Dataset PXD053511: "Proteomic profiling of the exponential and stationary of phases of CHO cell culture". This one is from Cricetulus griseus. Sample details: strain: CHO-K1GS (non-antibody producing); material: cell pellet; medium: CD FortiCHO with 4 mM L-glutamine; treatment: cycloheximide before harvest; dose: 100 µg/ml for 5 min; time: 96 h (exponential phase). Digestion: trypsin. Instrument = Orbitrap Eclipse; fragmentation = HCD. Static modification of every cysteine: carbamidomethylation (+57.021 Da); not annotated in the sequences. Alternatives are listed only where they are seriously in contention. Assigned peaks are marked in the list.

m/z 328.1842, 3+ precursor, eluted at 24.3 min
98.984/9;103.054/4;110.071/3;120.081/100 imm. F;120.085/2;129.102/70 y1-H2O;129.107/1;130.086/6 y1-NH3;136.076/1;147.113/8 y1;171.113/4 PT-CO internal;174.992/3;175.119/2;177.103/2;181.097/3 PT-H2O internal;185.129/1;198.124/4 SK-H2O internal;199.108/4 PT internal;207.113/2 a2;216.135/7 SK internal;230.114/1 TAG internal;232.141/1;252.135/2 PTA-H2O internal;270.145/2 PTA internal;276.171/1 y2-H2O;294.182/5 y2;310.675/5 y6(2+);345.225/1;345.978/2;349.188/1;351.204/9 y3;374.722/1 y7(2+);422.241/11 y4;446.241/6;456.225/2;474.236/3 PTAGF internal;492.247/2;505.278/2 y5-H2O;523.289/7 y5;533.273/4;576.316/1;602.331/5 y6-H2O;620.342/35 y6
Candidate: FSKPTAGFK, probability 99%
Calculated mass: 981.5284 Da
Mass error: +2.4 ppm
Intensity explained: 86%
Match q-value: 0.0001
Observed mass: 981.531 Da
Order not shown by the fragments: F1-S2